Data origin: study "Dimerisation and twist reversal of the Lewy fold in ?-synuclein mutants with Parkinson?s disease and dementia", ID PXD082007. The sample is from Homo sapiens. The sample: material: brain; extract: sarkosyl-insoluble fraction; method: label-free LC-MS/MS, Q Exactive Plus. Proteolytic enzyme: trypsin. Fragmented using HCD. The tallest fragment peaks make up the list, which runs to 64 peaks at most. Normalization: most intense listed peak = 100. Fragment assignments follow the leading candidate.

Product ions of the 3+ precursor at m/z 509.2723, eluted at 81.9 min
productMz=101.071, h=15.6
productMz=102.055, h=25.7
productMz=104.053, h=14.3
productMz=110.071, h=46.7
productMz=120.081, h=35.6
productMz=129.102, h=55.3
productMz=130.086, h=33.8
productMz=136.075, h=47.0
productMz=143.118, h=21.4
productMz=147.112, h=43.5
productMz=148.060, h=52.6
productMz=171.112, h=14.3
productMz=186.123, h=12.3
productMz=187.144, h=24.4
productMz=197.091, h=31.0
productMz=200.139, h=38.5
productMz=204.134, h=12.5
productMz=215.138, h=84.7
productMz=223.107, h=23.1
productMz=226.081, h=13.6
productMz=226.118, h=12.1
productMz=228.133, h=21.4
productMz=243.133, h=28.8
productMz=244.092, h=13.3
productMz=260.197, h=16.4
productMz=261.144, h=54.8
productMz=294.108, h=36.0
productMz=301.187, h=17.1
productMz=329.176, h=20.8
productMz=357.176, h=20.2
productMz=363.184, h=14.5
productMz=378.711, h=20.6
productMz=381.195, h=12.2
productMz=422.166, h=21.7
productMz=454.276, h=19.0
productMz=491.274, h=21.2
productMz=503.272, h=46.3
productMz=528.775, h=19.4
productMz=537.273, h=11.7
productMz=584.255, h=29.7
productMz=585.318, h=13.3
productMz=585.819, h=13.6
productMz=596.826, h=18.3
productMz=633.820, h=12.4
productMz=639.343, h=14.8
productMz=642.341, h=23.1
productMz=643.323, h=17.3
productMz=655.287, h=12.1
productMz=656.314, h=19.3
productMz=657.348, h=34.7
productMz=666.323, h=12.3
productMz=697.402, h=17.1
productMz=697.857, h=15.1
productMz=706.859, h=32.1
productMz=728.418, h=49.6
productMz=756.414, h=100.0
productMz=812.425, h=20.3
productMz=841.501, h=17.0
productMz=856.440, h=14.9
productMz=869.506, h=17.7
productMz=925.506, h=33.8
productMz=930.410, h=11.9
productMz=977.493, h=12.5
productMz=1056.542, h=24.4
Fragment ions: 147.112 -> y1 | 260.197 -> y2 | 454.276 -> y4 | 697.402 -> y6 | 812.425 -> y7 | 925.506 -> y8 | 1056.542 -> y9 | 528.775 -> y9²⁺ | 585.318 -> y10²⁺ | 642.341 -> y11²⁺ | 706.859 -> y12²⁺ | 243.133 -> b2 | 357.176 -> b3 | 129.102 -> y1-H2O | 130.086 -> y1-NH3 | 697.857 -> y12-H2O²⁺ | 215.138 -> a2 | 503.272 -> precursor-H2O³⁺ | 102.055 -> immonium E | 104.053 -> immonium M | 110.071 -> immonium H | 585.819 -> y10²⁺ isotope
Candidate: LENLMLDKDGHIK (very high, 99%)
Molecular formula: C66H112N18O21S; Monoisotopic mass: 1524.7970 Da; Share of listed intensity explained: 39%; Backbone bonds with an ion: 10 of 12; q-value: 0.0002; Neutral mass: 1524.795 Da